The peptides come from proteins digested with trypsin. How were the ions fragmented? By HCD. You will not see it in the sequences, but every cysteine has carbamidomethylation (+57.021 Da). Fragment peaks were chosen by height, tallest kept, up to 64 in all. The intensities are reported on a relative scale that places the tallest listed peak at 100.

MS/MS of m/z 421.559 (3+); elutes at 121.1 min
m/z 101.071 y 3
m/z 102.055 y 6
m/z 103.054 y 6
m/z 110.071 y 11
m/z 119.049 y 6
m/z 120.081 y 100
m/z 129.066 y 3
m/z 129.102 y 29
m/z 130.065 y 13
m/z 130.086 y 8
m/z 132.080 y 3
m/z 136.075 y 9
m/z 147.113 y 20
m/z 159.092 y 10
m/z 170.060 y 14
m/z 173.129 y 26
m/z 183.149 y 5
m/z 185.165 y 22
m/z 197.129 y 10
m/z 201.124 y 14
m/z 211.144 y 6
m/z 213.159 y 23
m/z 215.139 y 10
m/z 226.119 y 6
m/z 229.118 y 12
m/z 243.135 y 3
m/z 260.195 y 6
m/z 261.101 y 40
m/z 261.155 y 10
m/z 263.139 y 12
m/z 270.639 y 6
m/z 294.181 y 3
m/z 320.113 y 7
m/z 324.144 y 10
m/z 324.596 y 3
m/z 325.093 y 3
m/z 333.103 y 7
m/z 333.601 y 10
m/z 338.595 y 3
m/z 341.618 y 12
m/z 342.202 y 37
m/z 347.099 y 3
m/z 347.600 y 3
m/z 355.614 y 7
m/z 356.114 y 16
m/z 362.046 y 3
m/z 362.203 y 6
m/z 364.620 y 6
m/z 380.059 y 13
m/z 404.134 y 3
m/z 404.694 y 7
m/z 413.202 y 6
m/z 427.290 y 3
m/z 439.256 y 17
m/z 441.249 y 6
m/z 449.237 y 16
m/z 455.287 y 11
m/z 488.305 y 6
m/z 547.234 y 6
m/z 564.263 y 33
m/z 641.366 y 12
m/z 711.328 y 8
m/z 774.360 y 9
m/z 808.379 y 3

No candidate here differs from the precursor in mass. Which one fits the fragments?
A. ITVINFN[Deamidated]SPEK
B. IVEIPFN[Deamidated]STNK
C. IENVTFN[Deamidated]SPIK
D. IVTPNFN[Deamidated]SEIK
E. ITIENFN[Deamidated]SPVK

Answer: B

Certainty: 99%
Fragment annotation: 102.055 = E immonium, 120.081 = F immonium, 129.102 = y1-H2O, 130.086 = y1-NH3, 147.113 = y1, 183.149 = int IP-CO, 185.165 = a2, 201.124 = int VE-CO, 211.144 = int IP, 213.159 = b2, 215.139 = int EI-CO, 229.118 = int VE, 243.135 = int EI, 261.155 = y2, 342.202 = b3, 362.203 = y3, 404.694 = y7++, 427.290 = a4, 439.256 = int VEIP, 449.237 = y4, 455.287 = b4, 547.234 = y5-NH3, 564.263 = y5, 711.328 = y6, 808.379 = y7